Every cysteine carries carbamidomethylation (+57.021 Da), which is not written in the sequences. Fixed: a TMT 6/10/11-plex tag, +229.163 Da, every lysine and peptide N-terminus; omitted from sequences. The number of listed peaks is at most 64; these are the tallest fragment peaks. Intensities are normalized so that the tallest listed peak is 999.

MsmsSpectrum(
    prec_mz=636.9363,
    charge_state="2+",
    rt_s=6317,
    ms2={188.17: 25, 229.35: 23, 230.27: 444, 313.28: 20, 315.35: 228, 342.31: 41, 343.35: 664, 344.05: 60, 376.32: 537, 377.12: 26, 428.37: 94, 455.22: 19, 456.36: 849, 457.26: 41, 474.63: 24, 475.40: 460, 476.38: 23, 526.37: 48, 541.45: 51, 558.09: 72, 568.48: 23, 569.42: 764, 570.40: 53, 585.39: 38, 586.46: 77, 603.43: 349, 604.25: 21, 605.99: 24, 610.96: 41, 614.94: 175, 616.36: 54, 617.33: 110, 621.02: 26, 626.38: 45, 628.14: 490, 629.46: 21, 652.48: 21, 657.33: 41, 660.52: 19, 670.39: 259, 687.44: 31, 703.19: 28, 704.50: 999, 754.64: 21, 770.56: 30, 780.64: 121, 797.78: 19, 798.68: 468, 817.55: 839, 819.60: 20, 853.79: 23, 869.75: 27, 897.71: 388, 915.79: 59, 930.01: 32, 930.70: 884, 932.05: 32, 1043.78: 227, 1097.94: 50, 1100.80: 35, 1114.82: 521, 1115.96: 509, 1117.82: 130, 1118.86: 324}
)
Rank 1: LLLTQVK
How sure: 0.99
Chemical formula: C54[13C]8H111N11[15N]2O14; Monoisotopic mass: 1271.8583 Da; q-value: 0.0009; Protein match: Plant auxin-responsive GH3 (PAPYR_1799, A0ABQ8UTE5); Observed mass: 1271.858 Da; Order taken from the database: none
Peak labels:
315.35 a1+
343.35 b1+
376.32 y1+
377.12 y1+ 13C
428.37 a2+
456.36 b2+
457.26 b2+ 13C
475.40 y2+
476.38 y2+ 13C
541.45 a3+
569.42 b3+
570.40 b3+ 13C
585.39 y3-H2O+
586.46 y3-NH3+
603.43 y3+
604.25 y3+ 13C
628.14 precursor-H2O++
652.48 b4-H2O+
670.39 b4+
687.44 y4-NH3+
704.50 y4+
770.56 a5+
780.64 b5-H2O+
798.68 b5+
817.55 y5+
897.71 b6+
930.70 y6+

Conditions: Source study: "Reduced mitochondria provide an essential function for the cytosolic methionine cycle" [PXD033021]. In terms of species, the sample is from Paratrimastix pyriformis. Experimental condition: material: cells; tmt channels: differential centrifugation subcellular fractions (LOPIT). The protein sample was treated with trypsin for digestion. How were the spectra acquired? On Orbitrap Fusion, using CID. Fragments were measured at unit resolution, so match them within 0.5 m/z.